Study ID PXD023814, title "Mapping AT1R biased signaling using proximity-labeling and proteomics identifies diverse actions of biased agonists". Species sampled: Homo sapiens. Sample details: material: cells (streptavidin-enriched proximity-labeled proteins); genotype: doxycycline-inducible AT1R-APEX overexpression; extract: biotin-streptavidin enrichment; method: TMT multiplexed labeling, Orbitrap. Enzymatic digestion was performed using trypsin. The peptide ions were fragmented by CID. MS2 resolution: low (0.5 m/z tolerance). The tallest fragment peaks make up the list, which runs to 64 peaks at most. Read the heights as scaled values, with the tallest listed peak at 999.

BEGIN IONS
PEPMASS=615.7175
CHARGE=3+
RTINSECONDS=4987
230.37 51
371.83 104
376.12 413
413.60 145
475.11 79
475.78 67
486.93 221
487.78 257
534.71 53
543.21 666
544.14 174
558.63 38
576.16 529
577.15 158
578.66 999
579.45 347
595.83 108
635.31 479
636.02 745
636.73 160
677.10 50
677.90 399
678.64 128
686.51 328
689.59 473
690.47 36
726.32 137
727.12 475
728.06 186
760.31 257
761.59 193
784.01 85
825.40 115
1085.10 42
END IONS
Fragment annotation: 376.12 = y1, 413.60 = b5(2+), 475.11 = y2, 486.93 = b6(2+), 543.21 = b7(2+), 576.16 = y3, 577.15 = y3 iso1, 578.66 = b8(2+), 635.31 = b9(2+), 636.02 = y9(2+), 689.59 = y4, 690.47 = y4 iso1, 726.32 = b11-18(2+), 760.31 = y5, 825.40 = b5
Proposed sequence: (tmt)-MTLLHFIALTVK(tmt) 99%
Elemental formula: C82[13C]8H151N17[15N]2O19S; Theoretical neutral mass: 1844.1363 Da; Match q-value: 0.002; From protein: Formin-like protein 3 (FMNL3, Q8IVF7); Position in protein: 806-817; Protein's organism: Homo sapiens; Observed mass: 1844.131 Da